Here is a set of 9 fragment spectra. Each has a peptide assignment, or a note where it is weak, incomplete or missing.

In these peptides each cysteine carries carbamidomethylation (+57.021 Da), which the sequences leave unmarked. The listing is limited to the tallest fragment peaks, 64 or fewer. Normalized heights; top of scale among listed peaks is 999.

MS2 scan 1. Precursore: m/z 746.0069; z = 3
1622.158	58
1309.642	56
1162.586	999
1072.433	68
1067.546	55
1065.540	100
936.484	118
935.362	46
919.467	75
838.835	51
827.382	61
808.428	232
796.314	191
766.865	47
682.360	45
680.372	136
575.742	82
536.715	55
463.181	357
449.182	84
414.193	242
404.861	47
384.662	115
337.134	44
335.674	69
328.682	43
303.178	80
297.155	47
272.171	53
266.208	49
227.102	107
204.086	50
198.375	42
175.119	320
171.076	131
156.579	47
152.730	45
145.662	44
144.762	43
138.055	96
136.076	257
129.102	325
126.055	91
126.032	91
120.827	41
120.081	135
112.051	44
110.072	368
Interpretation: S(+79.97)RSFTHEFPEQQTLYQR with an M+2 precursor
Match confidence: possible
Competing matches: SRS(+79.97)FTHEFPEQQTLYQR with an M+2 precursor, unlikely; SRSFT(+79.97)HEFPEQQTLYQR with an M+2 precursor, unlikely
The peaks do not settle the modification site.
Observed mass: 2234.999 Da (M+2 peak)
Fragment annotation (best match):
| m/z | ion |
|---|---|
| 1162.586 | y(9) |
| 110.072 | H immonium |
| 463.181 | b(7)^2 |
| 175.119 | y(1) |
| 136.076 | Y immonium |
| 414.193 | b(7)-H3PO4^2 |
| 808.428 | y(6) |
| 796.314 | b(6) |
| 680.372 | y(5) |
| 120.081 | F immonium |
| 936.484 | y(7) |
| 227.102 | internal PE |
| 1065.540 | y(8) |
| 303.178 | y(2) |
| 919.467 | y(7)-NH3 |
| 1072.433 | b(8) |
| 827.382 | b(7)-H3PO4 |
| 1309.642 | y(10) |
| 536.715 | b(8)^2 |

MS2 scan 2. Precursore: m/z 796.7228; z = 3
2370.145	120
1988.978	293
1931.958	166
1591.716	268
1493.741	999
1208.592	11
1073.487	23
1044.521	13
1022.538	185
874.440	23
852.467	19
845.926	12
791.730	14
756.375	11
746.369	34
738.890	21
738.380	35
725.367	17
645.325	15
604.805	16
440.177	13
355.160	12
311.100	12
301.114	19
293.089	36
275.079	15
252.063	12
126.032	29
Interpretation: QGDVGPSGSQGPIGEP(+15.99)GPQGP(+15.99)KGPR
Match confidence: unlikely
Competing matches: QGDVGPSGSQGPIGEP(+15.99)GP(+15.99)QGPKGPR, unlikely; QGDVGPSGSQGPIGEP(+15.99)GPQGPKGP(+15.99)R, unlikely
The peaks do not settle the modification site.
Observed mass: 2387.147 Da
Fragment annotation (best match):
| m/z | ion |
|---|---|
| 1988.978 | y(21) |
| 1022.538 | y(10) |
| 1931.958 | y(20) |
| 738.380 | y(15)^2 |
| 874.440 | y(18)^2 |
| 301.114 | b(3) |
| 852.467 | y(8) |
| 604.805 | y(12)^2 |
| 440.177 | b(5)-NH3 |
| 1044.521 | y(22)^2 |
| 845.926 | y(17)^2 |
| 1208.592 | y(12) |

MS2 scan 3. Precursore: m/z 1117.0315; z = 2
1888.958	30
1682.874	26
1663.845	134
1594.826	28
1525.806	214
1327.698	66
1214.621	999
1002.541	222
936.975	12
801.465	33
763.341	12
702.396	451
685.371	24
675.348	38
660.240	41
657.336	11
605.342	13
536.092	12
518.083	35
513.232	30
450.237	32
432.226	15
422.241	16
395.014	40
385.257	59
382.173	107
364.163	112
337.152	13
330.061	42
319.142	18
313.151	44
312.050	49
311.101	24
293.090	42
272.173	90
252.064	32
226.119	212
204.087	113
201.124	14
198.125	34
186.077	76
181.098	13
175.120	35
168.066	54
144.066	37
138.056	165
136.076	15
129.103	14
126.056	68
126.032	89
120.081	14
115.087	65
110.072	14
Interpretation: DLPQSS(+79.97)PTLPDSNVPGYLPR
Match confidence: probable
Competing matches: DLPQS(+79.97)SPTLPDSNVPGYLPR, unlikely
The peaks do not settle the modification site.
PTMs: phosphorylation on S6
Cleavages seen: 10 of 19
Observed mass: 2232.048 Da
Order taken from the database: D1-S6, P7-T8, P10-D11, S12-N13, G16-Y17
Fragment annotation (best match):
| m/z | ion |
|---|---|
| 1214.621 | y(11) |
| 702.396 | y(6) |
| 1002.541 | y(9) |
| 1525.806 | y(14) |
| 226.119 | internal PQ |
| 272.173 | y(2) |
| 1327.698 | y(12) |
| 385.257 | y(3) |
| 313.151 | internal PQS |
| 175.120 | y(1) |
| 198.125 | internal PQ-CO |
| 801.465 | y(7) |
| 513.232 | internal PDSNV |
| 1594.826 | y(15)-H3PO4 |
| 685.371 | y(6)-NH3 |
| 136.076 | Y immonium |
| 201.124 | a(2) |
| 605.342 | y(5) |

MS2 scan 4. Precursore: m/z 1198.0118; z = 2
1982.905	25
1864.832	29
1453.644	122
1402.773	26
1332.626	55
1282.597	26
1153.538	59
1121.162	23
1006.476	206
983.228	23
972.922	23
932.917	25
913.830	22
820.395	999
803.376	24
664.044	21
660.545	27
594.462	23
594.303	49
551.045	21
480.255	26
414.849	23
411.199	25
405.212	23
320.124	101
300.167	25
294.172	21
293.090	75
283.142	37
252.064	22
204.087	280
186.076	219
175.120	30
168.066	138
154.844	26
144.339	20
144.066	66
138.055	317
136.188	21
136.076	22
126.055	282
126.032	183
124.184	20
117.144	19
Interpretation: SYS(+79.97)LPGQQGNEFWPENFASR with an M+1 precursor
Match confidence: possible
Competing matches: S(+79.97)YSLPGQQGNEFWPENFASR with an M+1 precursor, unlikely; S(+79.97)YSLPGQ(+0.98)QGNEFWPENFASR, unlikely; S(+79.97)YSLPGQQ(+0.98)GNEFWPENFASR, unlikely
Observed mass: 2394.009 Da (M+1 peak)
Fragment annotation (best match):
| m/z | ion |
|---|---|
| 820.395 | y(7) |
| 1006.476 | y(8) |
| 1453.644 | y(12) |
| 320.124 | b(3)-H3PO4 |
| 1153.538 | y(9) |
| 594.303 | y(5) |
| 283.142 | internal PGQ |
| 175.120 | y(1) |
| 480.255 | y(4) |
| 1282.597 | y(10) |
| 411.199 | internal PGQQ |
| 803.376 | y(7)-NH3 |
| 136.076 | Y immonium |

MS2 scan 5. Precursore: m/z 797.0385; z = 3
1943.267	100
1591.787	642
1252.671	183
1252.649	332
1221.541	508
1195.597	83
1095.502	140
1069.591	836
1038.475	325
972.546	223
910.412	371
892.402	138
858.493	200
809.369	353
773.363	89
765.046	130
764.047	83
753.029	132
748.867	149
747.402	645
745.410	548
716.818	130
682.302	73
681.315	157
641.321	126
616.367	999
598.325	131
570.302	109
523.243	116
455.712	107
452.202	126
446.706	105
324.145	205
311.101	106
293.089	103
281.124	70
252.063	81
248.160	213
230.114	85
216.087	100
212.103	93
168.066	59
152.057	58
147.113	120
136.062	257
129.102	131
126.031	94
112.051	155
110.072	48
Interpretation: HWQAGTQTQGGS(+79.97)PNIEPSAITK with an M+1 precursor
Match confidence: confident
Competing matches: -
PTMs: phosphorylation on S12
Cleavages seen: 15 of 21
Observed mass: 2388.094 Da (M+1 peak)
Order taken from the database: H1-W2, G5-T6, G11-S12, P17-I20
Fragment annotation:
| m/z | ion |
|---|---|
| 616.367 | y(6) |
| 1069.591 | y(10) |
| 745.410 | y(7) |
| 1221.541 | b(12)-H3PO4 |
| 910.412 | b(8) |
| 809.369 | b(7) |
| 1252.649 | y(13)-H3PO4 |
| 1038.475 | b(9) |
| 972.546 | y(9) |
| 248.160 | y(2) |
| 324.145 | b(2) |
| 858.493 | y(8) |
| 681.315 | b(6) |
| 1095.502 | b(10) |
| 892.402 | b(8)-H2O |
| 129.102 | y(1)-H2O |
| 598.325 | y(12)-H3PO4^2 |
| 716.818 | b(14)-H3PO4^2 |
| 452.202 | b(3) |
| 147.113 | y(1) |
| 523.243 | b(4) |
| 455.712 | b(8)^2 |
| 446.706 | b(8)-H2O^2 |
| 212.103 | internal PN |
| 773.363 | b(15)-H3PO4^2 |
| 230.114 | internal TQ |
| 764.047 | p-H3PO4^3 |
| 110.072 | H immonium |

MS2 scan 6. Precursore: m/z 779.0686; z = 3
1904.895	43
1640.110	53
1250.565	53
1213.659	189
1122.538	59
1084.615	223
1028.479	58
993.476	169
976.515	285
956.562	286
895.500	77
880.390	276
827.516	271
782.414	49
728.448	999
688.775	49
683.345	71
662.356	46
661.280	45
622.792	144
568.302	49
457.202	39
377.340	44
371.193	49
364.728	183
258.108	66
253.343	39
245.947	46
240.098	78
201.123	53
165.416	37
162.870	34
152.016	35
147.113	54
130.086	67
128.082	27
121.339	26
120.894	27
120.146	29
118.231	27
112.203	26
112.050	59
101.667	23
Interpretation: SSRPSS(+79.97)VVIQEQEVPLVIMR with an M+1 precursor
Match confidence: unlikely
Competing matches: SSRPS(+79.97)SVVIQEQEVPLVIMR with an M+1 precursor, unlikely; SS(+79.97)RPSSVVIQEQEVPLVIMR with an M+1 precursor, unlikely; S(+79.97)SRPSSVVIQEQEVPLVIMR with an M+1 precursor, unlikely
The peaks do not settle the modification site.
Observed mass: 2334.184 Da (M+1 peak)
Fragment annotation (best match):
| m/z | ion |
|---|---|
| 728.448 | y(6) |
| 956.562 | y(8) |
| 880.390 | b(8) |
| 827.516 | y(7) |
| 1084.615 | y(9) |
| 1213.659 | y(10) |
| 364.728 | y(6)^2 |
| 993.476 | b(9) |
| 240.098 | internal QE-H2O |
| 895.500 | b(9)-H3PO4 |
| 683.345 | b(7)-H3PO4 |
| 258.108 | internal QE |
| 1250.565 | b(11) |
| 371.193 | internal IQE |
| 782.414 | b(8)-H3PO4 |
| 662.356 | y(11)-H2O^2 |

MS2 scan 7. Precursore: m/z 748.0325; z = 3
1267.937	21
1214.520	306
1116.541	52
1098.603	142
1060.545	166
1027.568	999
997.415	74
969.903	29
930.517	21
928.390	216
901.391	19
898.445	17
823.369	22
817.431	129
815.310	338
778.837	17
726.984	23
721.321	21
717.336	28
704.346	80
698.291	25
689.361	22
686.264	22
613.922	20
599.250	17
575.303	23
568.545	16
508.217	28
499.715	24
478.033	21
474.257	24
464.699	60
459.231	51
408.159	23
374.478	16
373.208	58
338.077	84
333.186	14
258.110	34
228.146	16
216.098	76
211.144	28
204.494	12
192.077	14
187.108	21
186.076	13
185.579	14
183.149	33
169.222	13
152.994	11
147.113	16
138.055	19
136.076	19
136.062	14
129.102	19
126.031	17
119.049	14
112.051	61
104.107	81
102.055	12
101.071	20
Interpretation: RAS(+79.97)QYEISQAPILETTPEK with an M+1 precursor
Match confidence: probable
Competing matches: -
PTMs: phosphorylation on S3
Cleavages seen: 14 of 18
Observed mass: 2241.076 Da (M+1 peak)
Order taken from the database: R1-A2, S3-Y5, P17-E18
Fragment annotation:
| m/z | ion |
|---|---|
| 1027.568 | y(9) |
| 815.310 | b(6) |
| 1214.520 | b(10) |
| 928.390 | b(7) |
| 1098.603 | y(10) |
| 817.431 | y(7) |
| 704.346 | y(6) |
| 216.098 | internal SQ |
| 997.415 | b(8)-H2O |
| 464.699 | b(7)^2 |
| 373.208 | y(3) |
| 1116.541 | b(10)-H3PO4 |
| 459.231 | b(8)-H3PO4^2 |
| 183.149 | internal PI-CO |
| 508.217 | b(8)^2 |
| 211.144 | internal PI |
| 717.336 | b(6)-H3PO4 |
| 474.257 | y(4) |
| 408.159 | b(6)^2 |
| 575.303 | y(5) |
| 686.264 | b(5) |
| 930.517 | y(8) |
| 187.108 | y(3)^2 |
| 101.071 | Q immonium |
| 129.102 | y(1)-H2O |
| 136.076 | Y immonium |
| 599.250 | b(10)-NH3^2 |
| 228.146 | b(2) |
| 147.113 | y(1) |
| 102.055 | E immonium |

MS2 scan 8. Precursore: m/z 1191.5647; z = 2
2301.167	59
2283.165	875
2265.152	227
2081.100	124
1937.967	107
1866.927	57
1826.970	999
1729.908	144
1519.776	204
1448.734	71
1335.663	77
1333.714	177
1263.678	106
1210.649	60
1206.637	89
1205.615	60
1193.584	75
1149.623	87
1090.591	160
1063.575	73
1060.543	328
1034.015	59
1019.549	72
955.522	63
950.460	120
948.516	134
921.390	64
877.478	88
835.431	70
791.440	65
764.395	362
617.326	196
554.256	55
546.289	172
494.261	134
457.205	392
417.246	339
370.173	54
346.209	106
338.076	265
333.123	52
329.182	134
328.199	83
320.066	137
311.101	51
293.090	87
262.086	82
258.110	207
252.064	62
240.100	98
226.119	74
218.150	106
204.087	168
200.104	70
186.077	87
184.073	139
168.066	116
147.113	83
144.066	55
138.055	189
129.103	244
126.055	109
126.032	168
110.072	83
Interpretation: SDKGS(+79.97)PPIADKDAAALFAEAQAK with an M+1 precursor
Match confidence: likely
Competing matches: S(+79.97)DKGSPPIADKDAAALFAEAQAK with an M+1 precursor, unlikely
The peaks do not settle the modification site.
Observed mass: 2381.115 Da (M+1 peak)
Fragment annotation (best match):
| m/z | ion |
|---|---|
| 1826.970 | y(18) |
| 457.205 | b(5)-H3PO4 |
| 764.395 | y(7) |
| 417.246 | y(4) |
| 129.103 | y(1)-H2O |
| 258.110 | internal DAA |
| 1519.776 | y(15) |
| 617.326 | y(6) |
| 1333.714 | y(13) |
| 546.289 | y(5) |
| 1090.591 | y(11) |
| 1729.908 | y(17) |
| 494.261 | internal PPIAD |
| 329.182 | y(3)-NH3 |
| 948.516 | y(9) |
| 2081.100 | y(21)-H3PO4 |
| 950.460 | b(10)-H3PO4 |
| 1937.967 | b(20)-H3PO4 |
| 218.150 | y(2) |
| 346.209 | y(3) |
| 877.478 | y(8) |
| 328.199 | y(3)-H2O |
| 147.113 | y(1) |
| 1335.663 | b(14)-H3PO4 |
| 1193.584 | b(12)-H3PO4 |
| 1019.549 | y(10) |
| 1448.734 | y(14) |
| 200.104 | internal AQ |
| 835.431 | b(9)-H3PO4 |
| 1205.615 | y(12) |
| 1866.927 | b(19)-H3PO4 |
| 554.256 | b(6)-H3PO4 |
| 370.173 | b(4)-H2O |

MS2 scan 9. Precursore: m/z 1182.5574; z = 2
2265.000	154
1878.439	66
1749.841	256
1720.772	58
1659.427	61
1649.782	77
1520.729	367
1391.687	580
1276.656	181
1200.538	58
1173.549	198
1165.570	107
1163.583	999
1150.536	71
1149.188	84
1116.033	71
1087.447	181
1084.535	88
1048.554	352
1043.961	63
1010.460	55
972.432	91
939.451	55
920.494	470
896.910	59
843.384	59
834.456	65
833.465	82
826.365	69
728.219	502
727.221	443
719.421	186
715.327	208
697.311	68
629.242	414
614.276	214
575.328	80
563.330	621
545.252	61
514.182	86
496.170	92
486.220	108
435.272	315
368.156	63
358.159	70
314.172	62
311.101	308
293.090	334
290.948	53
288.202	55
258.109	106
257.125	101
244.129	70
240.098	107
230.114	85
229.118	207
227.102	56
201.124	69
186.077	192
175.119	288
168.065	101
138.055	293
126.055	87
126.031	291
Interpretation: DLEQQTQEDIDQSNGVQFIR with an M+1 precursor
Match confidence: confident
Competing matches: -
PTMs: none
Cleavages seen: 17 of 19
Observed mass: 2363.100 Da (M+1 peak)
Order taken from the database: D1-L2, G15-V16
Fragment annotation:
| m/z | ion |
|---|---|
| 1163.583 | y(10) |
| 563.330 | y(4) |
| 1391.687 | y(12) |
| 920.494 | y(8) |
| 1520.729 | y(13) |
| 1048.554 | y(9) |
| 435.272 | y(3) |
| 175.119 | y(1) |
| 1749.841 | y(15) |
| 614.276 | b(5) |
| 715.327 | b(6) |
| 229.118 | b(2) |
| 1173.549 | p-NH3^2 |
| 719.421 | y(6) |
| 1087.447 | b(9) |
| 1276.656 | y(11) |
| 486.220 | b(4) |
| 240.098 | internal EQ-H2O |
| 258.109 | internal EQ |
| 257.125 | internal QQ |
| 972.432 | b(8) |
| 230.114 | internal QT |
| 833.465 | y(7) |
| 1116.033 | y(19)-NH3^2 |
| 358.159 | b(3) |
| 826.365 | b(7)-NH3 |
| 201.124 | a(2) |
| 697.311 | b(6)-H2O |
| 843.384 | b(7) |
| 1200.538 | b(10) |
| 939.451 | y(16)^2 |
| 288.202 | y(2) |

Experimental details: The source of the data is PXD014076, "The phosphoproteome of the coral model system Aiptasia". Sample origin: Exaiptasia diaphana. Urea lysis, FASP trypsin/Lys-C digestion, high pH reversed-phase fractionation, TiO2 phosphopeptide enrichment, nanoLC on C18 with Q Exactive HF (DDA) or Orbitrap Fusion Lumos (DIA). The protease here was trypsin. The software merged each recognised isotope cluster into one peak at charge 1.